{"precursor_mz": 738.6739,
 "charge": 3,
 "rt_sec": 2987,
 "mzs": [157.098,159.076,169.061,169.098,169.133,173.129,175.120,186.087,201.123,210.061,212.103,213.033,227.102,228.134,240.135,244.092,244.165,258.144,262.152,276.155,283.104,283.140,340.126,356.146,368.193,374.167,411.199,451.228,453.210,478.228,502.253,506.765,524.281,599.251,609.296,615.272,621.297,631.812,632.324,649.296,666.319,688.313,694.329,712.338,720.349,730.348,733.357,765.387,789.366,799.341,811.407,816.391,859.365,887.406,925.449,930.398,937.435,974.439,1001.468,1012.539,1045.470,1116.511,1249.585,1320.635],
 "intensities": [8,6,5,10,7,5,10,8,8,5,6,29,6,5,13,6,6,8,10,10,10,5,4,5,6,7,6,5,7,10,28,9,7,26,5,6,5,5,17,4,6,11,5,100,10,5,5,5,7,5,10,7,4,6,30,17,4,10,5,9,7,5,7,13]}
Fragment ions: 276.155: y2 +EK | 502.253: y4 +PE | 688.313: y6 +GE | 887.406: y8 +AQ | 974.439: y9 +S | 1045.470: y10 +A | 1116.511: y11 +A | 859.365: b10 | 930.398: b11 +A | 258.144: y2-H2O | 799.341: y7-NH3
Likeliest peptide: SSTM(+15.99)GPAPGGAPAAASAQGEPEEK - good
Mods: oxidation on M4 | Formula: C90H144N26O37S | Mass error: +4.2 ppm | Bond coverage: 9 of 23 | Protein match: Uncharacterized protein (C32E8.4, P91126) | Taxon: Caenorhabditis elegans | Order not fixed by the main ion series: S1-G10, P12-A13, A17-Q18, G19-E20, P21-E22, E23-K24

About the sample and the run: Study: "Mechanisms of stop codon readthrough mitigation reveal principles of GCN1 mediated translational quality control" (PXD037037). Species listed for the study: Caenorhabditis elegans and Homo sapiens. The digest was prepared with trypsin. Instrument and fragmentation method: Q Exactive HF, HCD.